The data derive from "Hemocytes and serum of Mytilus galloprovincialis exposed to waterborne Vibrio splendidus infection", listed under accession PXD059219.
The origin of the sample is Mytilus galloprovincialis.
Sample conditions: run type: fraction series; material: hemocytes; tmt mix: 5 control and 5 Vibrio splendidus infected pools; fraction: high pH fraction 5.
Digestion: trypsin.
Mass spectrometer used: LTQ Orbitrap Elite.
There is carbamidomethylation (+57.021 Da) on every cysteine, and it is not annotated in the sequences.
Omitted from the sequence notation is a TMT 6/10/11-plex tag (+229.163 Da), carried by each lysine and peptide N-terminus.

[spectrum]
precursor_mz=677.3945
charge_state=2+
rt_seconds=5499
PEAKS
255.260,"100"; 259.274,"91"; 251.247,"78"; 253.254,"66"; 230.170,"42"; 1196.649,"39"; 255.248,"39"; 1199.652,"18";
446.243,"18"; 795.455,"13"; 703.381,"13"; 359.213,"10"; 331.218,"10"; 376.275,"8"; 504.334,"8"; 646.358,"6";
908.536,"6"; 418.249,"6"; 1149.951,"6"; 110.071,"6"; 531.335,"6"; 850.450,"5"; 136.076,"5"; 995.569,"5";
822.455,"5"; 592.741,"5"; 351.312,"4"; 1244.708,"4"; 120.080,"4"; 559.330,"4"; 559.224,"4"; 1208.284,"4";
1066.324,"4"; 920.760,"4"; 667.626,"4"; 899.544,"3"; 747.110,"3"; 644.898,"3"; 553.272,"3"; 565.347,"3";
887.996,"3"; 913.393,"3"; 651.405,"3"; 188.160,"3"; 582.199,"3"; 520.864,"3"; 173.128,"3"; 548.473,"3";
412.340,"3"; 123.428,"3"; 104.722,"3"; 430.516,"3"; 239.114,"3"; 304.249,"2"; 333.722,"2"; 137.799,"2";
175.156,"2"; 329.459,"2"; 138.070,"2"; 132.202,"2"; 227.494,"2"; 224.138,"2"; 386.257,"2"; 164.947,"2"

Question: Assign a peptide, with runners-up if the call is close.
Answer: ESISGFQK
Probability: 0.99

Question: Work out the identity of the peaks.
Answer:
y1 376.28
y2 504.33
y3 651.41
y5 795.46
y6 908.54
y7 995.57
b1 359.21
b2 446.24
b3 559.33
b4 646.36
b5 703.38
b6 850.45
a1 331.22
a2 418.25
a3 531.34
a6 822.46
immonium F 120.08
intact tag 230.17

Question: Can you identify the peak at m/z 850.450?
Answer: The peak at m/z 850.450 is assigned to b6, which represents the first 6 residues (ESISGF), charge 1+.

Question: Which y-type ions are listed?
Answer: y1, y2, y3, y5, y6 and y7.

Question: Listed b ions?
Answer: b1, b2, b3, b4, b5 and b6.